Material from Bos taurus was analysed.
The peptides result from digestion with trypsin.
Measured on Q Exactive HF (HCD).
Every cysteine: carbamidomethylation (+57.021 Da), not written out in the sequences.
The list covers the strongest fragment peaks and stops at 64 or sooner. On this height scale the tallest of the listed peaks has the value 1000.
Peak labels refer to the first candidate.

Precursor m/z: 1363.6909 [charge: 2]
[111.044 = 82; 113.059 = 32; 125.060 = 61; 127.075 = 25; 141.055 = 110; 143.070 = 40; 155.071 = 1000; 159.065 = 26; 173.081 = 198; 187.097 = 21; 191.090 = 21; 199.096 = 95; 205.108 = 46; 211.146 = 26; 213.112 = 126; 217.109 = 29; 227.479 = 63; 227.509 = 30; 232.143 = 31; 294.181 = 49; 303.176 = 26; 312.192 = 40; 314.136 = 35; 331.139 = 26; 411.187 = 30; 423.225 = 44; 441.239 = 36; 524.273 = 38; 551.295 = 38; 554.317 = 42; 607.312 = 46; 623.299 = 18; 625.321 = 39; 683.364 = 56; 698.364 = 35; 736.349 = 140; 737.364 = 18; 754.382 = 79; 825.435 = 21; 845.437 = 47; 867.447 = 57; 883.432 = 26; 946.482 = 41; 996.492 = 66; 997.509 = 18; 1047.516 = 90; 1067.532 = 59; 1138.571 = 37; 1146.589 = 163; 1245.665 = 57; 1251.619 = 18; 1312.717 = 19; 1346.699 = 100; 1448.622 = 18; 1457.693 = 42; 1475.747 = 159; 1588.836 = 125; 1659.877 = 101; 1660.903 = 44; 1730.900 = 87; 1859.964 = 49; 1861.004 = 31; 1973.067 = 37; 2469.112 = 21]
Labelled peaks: 232.143 = y2+ | 303.176 = y3+ | 551.295 = y5+ | 698.364 = y6+ | 845.437 = y7+ | 946.482 = y8+ | 1047.516 = y9+ | 1146.589 = y10+ | 1245.665 = y11+ | 1346.699 = y12+ | 1475.747 = y13+ | 1588.836 = y14+ | 1659.877 = y15+ | 1730.900 = y16+ | 1859.964 = y17+ | 1973.067 = y18+ | 314.136 = b3+ | 411.187 = b4+ | 524.273 = b5+ | 625.321 = b6+ | 867.447 = b8+ | 996.492 = b9+ | 1067.532 = b10+ | 1138.571 = b11+ | 607.312 = b6-H2O+ | 736.349 = b7-H2O+ | 294.181 = int PLT-H2O | 312.192 = int PLT | 441.239 = int EPLT | 554.317 = int PLTEL | 683.364 = int PLTELE
Leading candidate: [Acetyl]-AAEPLTELEAAIETVVTTFFTFAGR (highly likely, 90%)
Chemical formula: C125H192N28O40
Theoretical neutral mass: 2725.3851 Da
Error: -6.5 ppm
Matched intensity: 44%
Bonds covered: 20 of 24
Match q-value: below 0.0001
From protein: Protein S100-A13 (S100A13, P79342)
Position in protein: 2-26
Neutral mass: 2725.367 Da